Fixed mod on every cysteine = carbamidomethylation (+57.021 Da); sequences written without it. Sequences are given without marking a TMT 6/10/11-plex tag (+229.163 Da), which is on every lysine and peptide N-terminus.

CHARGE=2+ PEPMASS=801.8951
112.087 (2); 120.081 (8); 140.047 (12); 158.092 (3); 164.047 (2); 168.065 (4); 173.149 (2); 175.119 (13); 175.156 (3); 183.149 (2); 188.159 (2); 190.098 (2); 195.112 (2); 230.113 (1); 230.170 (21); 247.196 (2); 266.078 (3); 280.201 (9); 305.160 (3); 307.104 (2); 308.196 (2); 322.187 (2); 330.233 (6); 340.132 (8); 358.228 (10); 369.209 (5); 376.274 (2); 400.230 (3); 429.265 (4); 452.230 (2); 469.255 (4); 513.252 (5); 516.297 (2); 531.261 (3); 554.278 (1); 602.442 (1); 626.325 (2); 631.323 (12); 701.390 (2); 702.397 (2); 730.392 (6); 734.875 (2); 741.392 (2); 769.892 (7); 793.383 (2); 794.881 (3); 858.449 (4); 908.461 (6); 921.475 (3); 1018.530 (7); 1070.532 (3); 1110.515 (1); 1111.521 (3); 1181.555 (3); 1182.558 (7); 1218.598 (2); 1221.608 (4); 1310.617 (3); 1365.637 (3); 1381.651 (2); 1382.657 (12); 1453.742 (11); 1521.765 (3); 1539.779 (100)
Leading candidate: QASDVQM(+15.99)EFFR
Estimated probability: 99%
Also possible: none close
PTMs: oxidation on M7; Chemical formula: C67[13C]4H108N17[15N]O22S; Calculated mass: 1601.7711 Da; Mass error: +2.8 ppm; Organism: Nematostella vectensis; Measured neutral mass: 1601.776 Da; Specificity: one end was not made by the enzyme; Order not fixed by the main ion series: M7-E8
Peak identities: 175.119 -> y1 | 322.187 -> y2 | 469.255 -> y3 | 358.228 -> b1 | 429.265 -> b2 | 516.297 -> b3 | 631.323 -> b4 | 730.392 -> b5 | 858.449 -> b6 | 158.092 -> y1-NH3 | 305.160 -> y2-NH3 | 452.230 -> y3-NH3 | 908.461 -> y7-CH4SO | 1110.515 -> y9-CH4SO | 1181.555 -> y10-CH4SO | 1070.532 -> b8-CH4SO | 330.233 -> a1 | 702.397 -> a5 | 769.892 -> p-CH4SO++ | 793.383 -> p-NH3++ | 112.087 -> immonium R-NH3 | 120.081 -> immonium F | 230.170 -> tag ion

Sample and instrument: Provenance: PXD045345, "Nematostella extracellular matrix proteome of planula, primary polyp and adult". Species sampled: Nematostella vectensis. Sample conditions: material: decellularized mesoglea (extracellular matrix). Protein digestion was performed with trypsin. Instrument used: Q Exactive.